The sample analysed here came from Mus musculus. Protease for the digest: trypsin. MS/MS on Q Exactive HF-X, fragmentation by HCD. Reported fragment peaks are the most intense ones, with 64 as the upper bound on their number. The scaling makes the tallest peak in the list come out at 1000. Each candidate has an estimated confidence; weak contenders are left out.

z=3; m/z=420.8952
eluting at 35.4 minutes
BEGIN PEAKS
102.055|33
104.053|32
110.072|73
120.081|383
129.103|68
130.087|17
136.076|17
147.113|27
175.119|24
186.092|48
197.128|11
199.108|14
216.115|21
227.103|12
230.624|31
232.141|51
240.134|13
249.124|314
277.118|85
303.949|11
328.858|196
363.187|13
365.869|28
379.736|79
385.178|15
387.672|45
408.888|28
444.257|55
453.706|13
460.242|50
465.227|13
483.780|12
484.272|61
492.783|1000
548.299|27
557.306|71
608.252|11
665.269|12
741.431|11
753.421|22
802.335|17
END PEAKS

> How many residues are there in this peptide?
Residue count: 10.

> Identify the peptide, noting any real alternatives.
FEPEKLREGR, confident

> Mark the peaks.
| m/z | ion |
|---|---|
| 102.055 | Imm-E |
| 120.081 | Imm-F |
| 175.119 | y1 |
| 199.108 | int EP-CO |
| 227.103 | int EP |
| 232.141 | y2 |
| 249.124 | a2 |
| 277.118 | b2 |
| 328.858 | y8 3+ |
| 379.736 | y6 2+ |
| 444.257 | y7 2+ |
| 483.780 | y8-H2O 2+ |
| 484.272 | y8-NH3 2+ |
| 492.783 | y8 2+ |
| 548.299 | y9-H2O 2+ |
| 557.306 | y9 2+ |
| 741.431 | y6-NH3 |
| 753.421 | int PEKLRE |